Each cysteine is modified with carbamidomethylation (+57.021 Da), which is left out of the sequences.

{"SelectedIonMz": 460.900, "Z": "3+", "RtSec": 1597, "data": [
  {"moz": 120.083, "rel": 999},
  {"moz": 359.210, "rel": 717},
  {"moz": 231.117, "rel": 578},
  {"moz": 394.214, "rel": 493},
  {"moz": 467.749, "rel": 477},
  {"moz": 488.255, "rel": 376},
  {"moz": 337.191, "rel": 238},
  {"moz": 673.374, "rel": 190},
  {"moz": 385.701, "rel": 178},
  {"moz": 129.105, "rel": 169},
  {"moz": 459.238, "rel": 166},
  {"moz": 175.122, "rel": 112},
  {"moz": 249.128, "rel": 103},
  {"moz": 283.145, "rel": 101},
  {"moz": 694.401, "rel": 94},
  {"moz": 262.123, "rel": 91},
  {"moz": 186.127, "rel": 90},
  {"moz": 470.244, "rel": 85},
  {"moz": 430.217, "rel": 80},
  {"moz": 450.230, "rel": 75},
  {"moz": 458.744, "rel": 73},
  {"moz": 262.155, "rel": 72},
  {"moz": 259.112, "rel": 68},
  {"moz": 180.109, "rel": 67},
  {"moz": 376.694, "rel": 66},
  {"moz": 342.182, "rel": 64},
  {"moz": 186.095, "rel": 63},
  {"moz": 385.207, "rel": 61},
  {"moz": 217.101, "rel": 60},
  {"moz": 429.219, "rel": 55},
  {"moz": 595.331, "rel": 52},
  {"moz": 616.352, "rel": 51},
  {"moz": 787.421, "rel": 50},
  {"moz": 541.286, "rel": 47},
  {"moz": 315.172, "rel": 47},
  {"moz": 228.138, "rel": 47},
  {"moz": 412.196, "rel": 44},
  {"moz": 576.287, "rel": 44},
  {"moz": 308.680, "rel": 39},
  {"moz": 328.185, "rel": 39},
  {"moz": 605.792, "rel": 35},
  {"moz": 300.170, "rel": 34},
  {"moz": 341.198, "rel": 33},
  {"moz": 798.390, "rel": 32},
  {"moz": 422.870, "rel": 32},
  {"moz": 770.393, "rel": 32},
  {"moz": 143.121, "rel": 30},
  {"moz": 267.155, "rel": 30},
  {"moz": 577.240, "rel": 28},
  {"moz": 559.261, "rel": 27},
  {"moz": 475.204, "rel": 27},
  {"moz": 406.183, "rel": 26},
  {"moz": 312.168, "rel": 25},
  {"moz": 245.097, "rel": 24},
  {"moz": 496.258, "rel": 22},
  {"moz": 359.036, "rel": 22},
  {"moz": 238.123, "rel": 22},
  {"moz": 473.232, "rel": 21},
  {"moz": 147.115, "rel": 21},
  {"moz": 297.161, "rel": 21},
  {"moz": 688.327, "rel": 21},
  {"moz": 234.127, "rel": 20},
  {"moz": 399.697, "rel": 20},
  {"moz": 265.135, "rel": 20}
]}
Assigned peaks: y1 (175.122); y2 (262.155); y3 (359.210); y3(2+) (180.109); y4 (488.255); y5 (616.352); y5(2+) (308.680); y6 (673.374); y6(2+) (337.191); y7 (787.421); y7(2+) (394.214); y8(2+) (467.749); y8(3+) (312.168); y9(2+) (541.286); y3-H2O (341.198); y3-NH3 (342.182); y4-H2O (470.244); y6-H2O(2+) (328.185); y7-NH3 (770.393); y7-H2O(2+) (385.207); y7-NH3(2+) (385.701); y8-H2O(2+) (458.744); y8-NH3(2+) (459.238); b3-H2O (429.219); b4-H2O (576.287); a1 (143.121); int GK (186.127); int FN-CO (234.127); int FN (262.123); int GKE-H2O (297.161); int NGK (300.170); int GKE (315.172); Imm-F (120.083)
Candidate sequences: {"(ac)-KEFFNGKEPSR": "98%"}
Mods: acetylation on the N-terminus | Theoretical neutral mass: 1379.6834 Da | Explained intensity: 72% | Backbone bonds with an ion: 9 of 10 | From protein: Endoplasmic reticulum chaperone BiP (HSPA5, P11021) | Residues: 376-386 | Precursor neutral mass: 1379.678 Da

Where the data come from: This one is from Homo sapiens. Note that fragmentation was by HCD.